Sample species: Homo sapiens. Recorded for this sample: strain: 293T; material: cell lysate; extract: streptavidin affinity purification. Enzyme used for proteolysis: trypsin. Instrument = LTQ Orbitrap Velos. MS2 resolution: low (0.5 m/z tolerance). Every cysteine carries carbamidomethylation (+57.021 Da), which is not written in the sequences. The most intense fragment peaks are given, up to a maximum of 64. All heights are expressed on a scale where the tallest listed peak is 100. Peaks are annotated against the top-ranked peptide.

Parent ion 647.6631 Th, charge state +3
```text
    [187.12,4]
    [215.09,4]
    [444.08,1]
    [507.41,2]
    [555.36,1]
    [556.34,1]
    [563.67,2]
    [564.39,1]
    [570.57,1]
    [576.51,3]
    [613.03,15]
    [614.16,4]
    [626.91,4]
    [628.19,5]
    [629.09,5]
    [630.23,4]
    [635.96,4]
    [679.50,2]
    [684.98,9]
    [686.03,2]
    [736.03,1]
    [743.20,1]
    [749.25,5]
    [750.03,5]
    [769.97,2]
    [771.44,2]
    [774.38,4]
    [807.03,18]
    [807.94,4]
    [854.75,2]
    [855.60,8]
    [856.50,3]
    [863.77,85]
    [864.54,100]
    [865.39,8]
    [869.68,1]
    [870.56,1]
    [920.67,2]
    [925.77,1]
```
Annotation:
628.19 y10++
684.98 y11++ +L
749.25 y12++ +E
807.03 y13++ +D
863.77 y14++ +N
920.67 y15++ +L
215.09 b2+ +TL
187.12 a2+
Peptide: TLNDELEIIEGMK[Label:13C(6)15N(2)]FDR[Label:13C(6)15N(4)]
Match confidence: 99%
Mods: a heavy SILAC label on K13 and a heavy SILAC label on R16; Chemical formula: C71[13C]12H135N15[15N]6O29S; Monoisotopic mass: 1939.9680 Da; Cleavages seen: 6 of 15; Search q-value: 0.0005; Protein: 60 kDa heat shock protein, mitochondrial (HSPD1, P10809); Residues: 206-221; Stretches of unproven order: E7-R16